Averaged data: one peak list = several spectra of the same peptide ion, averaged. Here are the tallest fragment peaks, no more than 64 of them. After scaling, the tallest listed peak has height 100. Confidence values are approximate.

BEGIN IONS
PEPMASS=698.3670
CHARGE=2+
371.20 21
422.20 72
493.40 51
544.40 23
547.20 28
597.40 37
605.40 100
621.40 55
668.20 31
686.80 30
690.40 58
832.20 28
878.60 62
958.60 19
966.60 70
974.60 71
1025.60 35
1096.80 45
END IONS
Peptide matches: {"SVLAFEQQAFQK": "secure, 99%"}
Formula: C64H98N16O19
Monoisotopic mass: 1394.7194 Da
Matched intensity: 61%
Bonds covered: 7 of 11
Organism: Danio rerio
Ions assigned:
605.40	y(10)^2
422.20	y(3)
974.60	b(9)
878.60	y(7)
621.40	y(5)
493.40	y(4)
1096.80	y(9)
1025.60	y(8)
371.20	b(4)

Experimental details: The sample analysed here came from Danio rerio. Method used for fragmentation: CID. The fragment scans are low resolution (about ±0.5 m/z).